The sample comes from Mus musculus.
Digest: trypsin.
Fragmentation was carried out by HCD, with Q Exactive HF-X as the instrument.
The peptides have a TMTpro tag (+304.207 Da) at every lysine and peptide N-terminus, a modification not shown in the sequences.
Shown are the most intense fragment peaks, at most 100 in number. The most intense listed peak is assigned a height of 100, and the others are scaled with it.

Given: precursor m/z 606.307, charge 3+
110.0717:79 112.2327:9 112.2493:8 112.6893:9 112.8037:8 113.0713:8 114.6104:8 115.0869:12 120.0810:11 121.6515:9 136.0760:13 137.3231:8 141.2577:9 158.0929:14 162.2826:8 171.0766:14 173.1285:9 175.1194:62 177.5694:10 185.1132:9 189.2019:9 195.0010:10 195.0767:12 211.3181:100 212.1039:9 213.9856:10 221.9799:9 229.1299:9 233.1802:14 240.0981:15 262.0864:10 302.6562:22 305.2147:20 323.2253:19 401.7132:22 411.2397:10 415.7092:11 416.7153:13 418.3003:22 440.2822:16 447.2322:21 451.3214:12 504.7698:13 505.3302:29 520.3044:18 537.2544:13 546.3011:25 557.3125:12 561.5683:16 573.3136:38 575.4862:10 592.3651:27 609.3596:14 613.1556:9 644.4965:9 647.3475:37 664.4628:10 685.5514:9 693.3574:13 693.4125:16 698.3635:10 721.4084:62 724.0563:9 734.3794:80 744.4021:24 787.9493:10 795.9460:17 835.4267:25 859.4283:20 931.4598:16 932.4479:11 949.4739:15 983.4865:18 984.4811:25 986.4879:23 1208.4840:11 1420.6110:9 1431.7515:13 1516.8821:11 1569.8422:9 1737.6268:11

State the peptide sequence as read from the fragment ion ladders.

The precursor at m/z 606.307, charge 3+, has a neutral mass of 1815.899 Da.

In the y series, reading runs from the C-terminus and begins at water plus a proton (19.018):
y1 175.1194: +156.1016 = R
y(n) 447.2322: +272.1128 = a stretch that the mass alone does not identify
y(n) 546.3011: +99.0689 = V
y(n) 647.3475: +101.0464 = T
y(n) 734.3794: +87.0319 = S
y(n) 835.4267: +101.0473 = T
y(n) 949.4739: +114.0472 = N
Delta (MH+ - last y): 867.43 = a stretch that the mass alone does not identify

We read the b series from the N-terminus, starting from a proton (1.007):
b1 418.3003: +417.2930 = L/I with the terminal +304.21
b2 505.3302: +87.0299 = S
b3 592.3651: +87.0349 = S
b4 721.4084: +129.0433 = E

Between the cleavages of b 721.4084 and y 949.4739, by the precursor mass: 147.03 = M(+15.99)

Partial sequence: LSSEM(ox)NTSTV<gap 272.1128>R. Read L as L or I.

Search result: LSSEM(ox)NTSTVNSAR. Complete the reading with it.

272.1128: NSA, 272.112 by calculation
Total: 1815.896 Da calculated, 1815.899 Da from the precursor.

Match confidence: 99%
Annotation:
  158.0929 y1-NH3+
  175.1194 y1+
  229.1299 y2-NH3+
  305.2147 whole tag
  418.3003 b1+
  447.2322 y4+
  505.3302 b2+
  546.3011 y5+
  592.3651 b3+
  647.3475 y6+
  693.4125 a4+
  721.4084 b4+
  734.3794 y7+
  835.4267 y8+
  931.4598 y9-H2O+
  932.4479 y9-NH3+
  949.4739 y9+